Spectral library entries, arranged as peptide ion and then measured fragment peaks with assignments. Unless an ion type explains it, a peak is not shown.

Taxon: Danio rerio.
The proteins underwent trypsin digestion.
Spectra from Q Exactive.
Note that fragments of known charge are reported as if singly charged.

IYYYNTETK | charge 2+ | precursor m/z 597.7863
136.076 [999] <immonium Y>;
249.160 [567] <a2>;
918.416 [550] <y7>;
755.358 [222] <y6>;
277.154 [196] <b2>;
129.102 [163] <y1-H2O>;
147.113 [148] <y1>;
299.138 [116] <int YY-CO>;
592.294 [114] <y5>;
1081.487 [114] <y8>;
478.254 [100] <y4>;
248.160 [94] <y2>;
102.055 [73] <immonium E>;
130.086 [64] <y1-NH3>;
327.132 [54] <int YY>;
278.113 [33] <int YN>;
216.098 [31] <int NT>
Confidence: secure, 99%

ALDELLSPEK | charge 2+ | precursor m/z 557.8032
157.133 [999] <a2>;
930.473 [481] <y8>;
373.208 [472] <y3>;
129.102 [384] <y1-H2O>;
147.113 [383] <y1>;
460.239 [356] <y4>;
185.128 [275] <b2>;
130.086 [195] <y1-NH3>;
102.055 [153] <immonium E>;
815.449 [135] <y7>;
358.161 [130] <int LDE>;
686.405 [116] <y6>;
300.157 [97] <b3>;
314.132 [59] <int SPE>
Confidence: secure, 99%

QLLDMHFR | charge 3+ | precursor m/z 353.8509
705.312 [999] <y5>;
590.286 [773] <y4>;
230.127 [639] <y3++>;
322.187 [602] <y2>;
459.246 [592] <y3>;
110.072 [490] <immonium H>;
452.250 [365] <b4-H2O>;
175.119 [288] <y1>;
818.397 [237] <y6>;
104.053 [233] <immonium M>;
224.139 [181] <b2-H2O>;
120.081 [95] <immonium F>;
269.106 [93] <int MH>;
337.223 [89] <b3-H2O>;
229.118 [83] <int LD>;
201.123 [82] <int LD-CO>;
305.161 [77] <y2-NH3>;
442.219 [55] <y3-NH3>;
688.288 [47] <y5-NH3>;
214.155 [44] <a2>;
384.133 [43] <int DMH>;
158.092 [41] <y1-NH3>;
101.071 [38] <a1>;
285.134 [37] <int HF>;
573.261 [37] <y4-NH3>;
241.111 [28] <int MH-CO>;
225.123 [26] <b2-NH3>;
400.697 [23] <y6-H2O++>;
583.287 [23] <b5-H2O>;
112.087 [20] <immonium R-NH3>;
344.153 [19] <y5-H2O++>
Confidence: secure, 99%